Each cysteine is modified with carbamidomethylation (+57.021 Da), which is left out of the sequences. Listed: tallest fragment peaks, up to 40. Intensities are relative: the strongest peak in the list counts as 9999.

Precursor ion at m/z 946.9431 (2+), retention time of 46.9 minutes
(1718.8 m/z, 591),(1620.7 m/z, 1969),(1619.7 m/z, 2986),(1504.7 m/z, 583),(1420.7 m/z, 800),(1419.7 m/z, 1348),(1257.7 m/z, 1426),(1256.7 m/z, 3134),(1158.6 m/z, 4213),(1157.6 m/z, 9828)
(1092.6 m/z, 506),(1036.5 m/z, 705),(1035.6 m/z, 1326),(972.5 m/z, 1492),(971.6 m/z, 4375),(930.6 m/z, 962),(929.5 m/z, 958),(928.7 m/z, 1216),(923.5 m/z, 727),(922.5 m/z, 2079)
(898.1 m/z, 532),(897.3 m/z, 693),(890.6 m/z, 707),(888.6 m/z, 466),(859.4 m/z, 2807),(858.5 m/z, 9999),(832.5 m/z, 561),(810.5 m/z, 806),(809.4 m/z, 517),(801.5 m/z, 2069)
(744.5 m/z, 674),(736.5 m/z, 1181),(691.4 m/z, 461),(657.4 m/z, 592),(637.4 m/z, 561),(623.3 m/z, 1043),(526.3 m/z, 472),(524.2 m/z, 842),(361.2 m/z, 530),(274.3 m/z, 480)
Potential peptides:
  ICAEYVWIGGSMHDVR: 99%
Modifications: only the fixed ones
Precursor mass error: +0.4 ppm
Explained intensity: 83%
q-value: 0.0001
Measured neutral mass: 1891.872 Da
Fragment matches: y4 526.3; b5 637.4; y5 657.4; b6 736.5; y6 744.5; y7 801.5; y14++ or b14++ 810.5; y8 858.5; y8 13C 859.4; y15++ 890.6; b7 922.5; b7 13C 923.5; y9 971.6; y9 13C 972.5; b8 1035.6; b8 13C 1036.5; b9 1092.6; y10 1157.6; y10 13C 1158.6; y11 1256.7; y11 13C 1257.7; y12 1419.7; y12 13C 1420.7; b13 1504.7; b14 or y14 1619.7; b15 1718.8

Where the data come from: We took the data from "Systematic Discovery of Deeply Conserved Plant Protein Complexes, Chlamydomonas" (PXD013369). Sample from Chlamydomonas reinhardtii. Conditions of this sample: run type: fraction series; material: whole cells; fraction: 50. The proteins underwent trypsin digestion. Frag. method: CID. The fragment scans are low resolution (about ±0.5 m/z).